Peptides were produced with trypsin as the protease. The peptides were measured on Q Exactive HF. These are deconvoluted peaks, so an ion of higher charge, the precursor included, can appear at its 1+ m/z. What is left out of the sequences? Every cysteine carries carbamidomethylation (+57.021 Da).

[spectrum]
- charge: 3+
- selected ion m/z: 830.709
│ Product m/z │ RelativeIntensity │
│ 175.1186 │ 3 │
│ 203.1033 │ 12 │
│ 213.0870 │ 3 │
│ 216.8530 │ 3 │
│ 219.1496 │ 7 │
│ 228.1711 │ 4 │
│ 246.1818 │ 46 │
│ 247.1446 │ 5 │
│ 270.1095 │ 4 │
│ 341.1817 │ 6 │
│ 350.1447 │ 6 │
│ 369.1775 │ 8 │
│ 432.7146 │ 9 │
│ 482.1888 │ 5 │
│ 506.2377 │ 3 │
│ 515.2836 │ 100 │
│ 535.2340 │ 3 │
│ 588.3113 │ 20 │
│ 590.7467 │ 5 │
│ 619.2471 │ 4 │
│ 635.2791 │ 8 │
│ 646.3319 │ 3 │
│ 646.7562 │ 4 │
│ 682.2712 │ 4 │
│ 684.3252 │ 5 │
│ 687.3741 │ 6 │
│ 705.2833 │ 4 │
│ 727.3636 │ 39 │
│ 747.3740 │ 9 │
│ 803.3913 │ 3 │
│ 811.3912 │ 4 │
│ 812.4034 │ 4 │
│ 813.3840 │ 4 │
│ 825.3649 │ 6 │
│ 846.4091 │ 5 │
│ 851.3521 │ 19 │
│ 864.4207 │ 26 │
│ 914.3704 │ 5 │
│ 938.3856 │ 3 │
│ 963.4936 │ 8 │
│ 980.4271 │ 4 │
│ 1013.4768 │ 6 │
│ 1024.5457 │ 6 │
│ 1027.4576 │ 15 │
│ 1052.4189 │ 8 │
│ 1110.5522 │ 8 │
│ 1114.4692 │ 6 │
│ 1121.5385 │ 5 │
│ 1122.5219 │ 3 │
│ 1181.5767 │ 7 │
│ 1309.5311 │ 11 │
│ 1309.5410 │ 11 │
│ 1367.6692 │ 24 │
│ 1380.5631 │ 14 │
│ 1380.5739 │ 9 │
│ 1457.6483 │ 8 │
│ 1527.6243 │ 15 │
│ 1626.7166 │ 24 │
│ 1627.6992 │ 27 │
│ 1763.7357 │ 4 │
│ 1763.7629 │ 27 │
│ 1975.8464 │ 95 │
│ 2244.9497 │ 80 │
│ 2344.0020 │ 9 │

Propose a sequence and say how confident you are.
DRAYETDSNQEAFVHPDPGDVK
Certainty: 99%

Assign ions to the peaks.
m/z 213.0870: int. PD
m/z 219.1496: int. FV-CO
m/z 228.1711: y2-H2O
m/z 246.1818: y2
m/z 247.1446: int. FV
m/z 270.1095: int. DPG
m/z 350.1447: int. HPD
m/z 369.1775: int. PGDV
m/z 432.7146: y8²⁺
m/z 482.1888: int. PDPGD
m/z 506.2377: b4
m/z 515.2836: y5
m/z 590.7467: b10²⁺
m/z 635.2791: b5
m/z 646.7562: b11-NH3²⁺
m/z 682.2712: b12-NH3²⁺
m/z 727.3636: y7
m/z 811.3912: y15-H2O²⁺
m/z 846.4091: y8-H2O
m/z 851.3521: b7
m/z 864.4207: y8
m/z 938.3856: b8
m/z 963.4936: y9
m/z 1052.4189: b9
m/z 1110.5522: y10
m/z 1114.4692: b20-NH3²⁺
m/z 1309.5311: b11
m/z 1380.5631: b12
m/z 1527.6243: b13
m/z 1626.7166: b14
m/z 1763.7629: b15
m/z 1975.8464: b17
m/z 2244.9497: b20
m/z 2344.0020: b21

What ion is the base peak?
Assignment for m/z 515.2836: y5, i.e. the last 5 residues (PGDVK), charge 1+.

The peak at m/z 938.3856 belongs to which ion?
The peak at m/z 938.3856 is assigned to b8, which represents the first 8 residues (DRAYETDS), charge 1+.

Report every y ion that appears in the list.
y2, y5, y7, y8, y9 and y10.

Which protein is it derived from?
NAD-dependent malic enzyme, mitochondrial isoform X1 (me2, A0AC58JIG3), residues 353 to 374.